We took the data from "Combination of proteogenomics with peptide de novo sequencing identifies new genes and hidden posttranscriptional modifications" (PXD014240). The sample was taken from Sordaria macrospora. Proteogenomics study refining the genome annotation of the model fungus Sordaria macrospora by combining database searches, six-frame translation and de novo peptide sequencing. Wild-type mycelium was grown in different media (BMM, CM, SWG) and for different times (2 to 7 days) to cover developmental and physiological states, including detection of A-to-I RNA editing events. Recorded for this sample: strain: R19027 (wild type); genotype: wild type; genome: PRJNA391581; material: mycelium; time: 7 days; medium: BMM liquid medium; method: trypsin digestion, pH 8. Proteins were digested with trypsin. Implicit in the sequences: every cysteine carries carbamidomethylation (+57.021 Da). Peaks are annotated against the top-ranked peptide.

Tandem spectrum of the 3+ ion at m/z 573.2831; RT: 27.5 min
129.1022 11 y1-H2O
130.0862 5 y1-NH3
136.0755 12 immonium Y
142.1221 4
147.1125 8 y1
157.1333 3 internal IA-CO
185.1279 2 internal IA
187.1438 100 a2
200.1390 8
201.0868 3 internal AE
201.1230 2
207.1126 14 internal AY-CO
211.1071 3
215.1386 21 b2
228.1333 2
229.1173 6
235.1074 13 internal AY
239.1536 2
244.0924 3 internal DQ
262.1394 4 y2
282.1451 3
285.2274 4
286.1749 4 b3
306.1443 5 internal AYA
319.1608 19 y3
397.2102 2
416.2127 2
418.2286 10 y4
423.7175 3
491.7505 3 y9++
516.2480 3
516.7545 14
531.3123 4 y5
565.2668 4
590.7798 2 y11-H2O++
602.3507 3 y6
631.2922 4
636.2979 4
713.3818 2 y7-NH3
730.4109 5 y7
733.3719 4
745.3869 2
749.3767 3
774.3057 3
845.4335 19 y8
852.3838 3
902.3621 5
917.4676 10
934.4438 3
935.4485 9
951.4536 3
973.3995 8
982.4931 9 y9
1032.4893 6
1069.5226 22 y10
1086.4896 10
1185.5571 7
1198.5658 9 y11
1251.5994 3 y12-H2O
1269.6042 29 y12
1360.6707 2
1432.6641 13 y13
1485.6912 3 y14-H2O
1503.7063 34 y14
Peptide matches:
  TIAYAESHDQALVGDK - 0.99
Modifications: none
Chemical formula: C74H116N20O27
Monoisotopic mass: 1716.8319 Da
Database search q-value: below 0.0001
Taxon: Sordaria macrospora
Residues the ladder does not order: T1-I2